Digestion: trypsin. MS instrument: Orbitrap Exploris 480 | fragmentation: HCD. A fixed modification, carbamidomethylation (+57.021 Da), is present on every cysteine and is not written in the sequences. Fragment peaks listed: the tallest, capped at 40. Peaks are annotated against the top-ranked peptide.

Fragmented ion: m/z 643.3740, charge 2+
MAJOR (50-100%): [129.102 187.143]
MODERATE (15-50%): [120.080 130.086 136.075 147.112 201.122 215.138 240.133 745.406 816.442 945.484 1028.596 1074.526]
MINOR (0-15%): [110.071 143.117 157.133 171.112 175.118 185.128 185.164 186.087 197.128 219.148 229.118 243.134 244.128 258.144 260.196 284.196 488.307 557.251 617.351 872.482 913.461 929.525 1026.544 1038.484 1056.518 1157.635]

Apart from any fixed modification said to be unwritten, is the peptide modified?
None.

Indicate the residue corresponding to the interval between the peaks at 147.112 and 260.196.
The spacing comes out at 113.084. That corresponds to leucine or isoleucine (L/I), residue mass 113.084.

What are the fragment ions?
147.112,y1
260.196,y2
816.442,y7
929.525,y8
1028.596,y9
1157.635,y10
258.144,b2
913.461,b8
1026.544,b9
129.102,y1-H2O
130.086,y1-NH3
240.133,b2-H2O

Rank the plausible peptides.
KEVINEAELIK
Certainty: 0.99

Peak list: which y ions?
y1, y2, y7, y8, y9 and y10.

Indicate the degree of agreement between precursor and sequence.
Error in ppm: +3.5 (calculated m/z 643.3717).

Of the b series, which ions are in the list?
b2, b8 and b9.

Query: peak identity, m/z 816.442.
The peak at m/z 816.442 comes from y7, that is, the last 7 residues (NEAELIK), charge 1+.